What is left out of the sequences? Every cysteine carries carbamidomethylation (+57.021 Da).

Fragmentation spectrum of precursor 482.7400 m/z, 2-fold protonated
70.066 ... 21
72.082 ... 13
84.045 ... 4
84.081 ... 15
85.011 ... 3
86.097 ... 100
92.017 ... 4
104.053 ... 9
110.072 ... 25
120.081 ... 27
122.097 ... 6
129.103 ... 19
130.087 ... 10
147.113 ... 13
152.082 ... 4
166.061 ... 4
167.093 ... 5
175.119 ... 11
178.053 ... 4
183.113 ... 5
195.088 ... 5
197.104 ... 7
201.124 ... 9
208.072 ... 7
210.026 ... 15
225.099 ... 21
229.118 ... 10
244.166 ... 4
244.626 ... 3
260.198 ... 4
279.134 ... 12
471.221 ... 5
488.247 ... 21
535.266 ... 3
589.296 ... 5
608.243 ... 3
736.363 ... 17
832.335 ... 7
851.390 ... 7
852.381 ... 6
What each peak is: imm(P) (70.066), imm(E-18) (84.045), imm(L/I) (86.097), imm(F) (120.081), y1 (175.119), a2 (201.124), b2 (229.118), y4^2 (244.626), y4-17 (471.221), y4 (488.247), y5 (589.296), y6 (736.363), y7 (851.390)
Potential peptides:
- IDFTPSER, high
Modifications: none | Molecular formula: C42H65N11O15 | Share of listed intensity explained: 51% | Protein: Vacuolar protein sorting-associated protein 18 homolog (VPS18, Q9P253) | Precursor neutral mass: 963.465 Da

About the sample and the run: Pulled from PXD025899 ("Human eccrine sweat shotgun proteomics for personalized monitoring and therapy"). organism=Homo sapiens. Experimental condition: material: eccrine sweat; clinical group: healthy. The digesting enzyme was trypsin. The experiment used Q Exactive Plus as its mass spectrometer. Charge deconvolution was applied to those fragments whose charge was readable.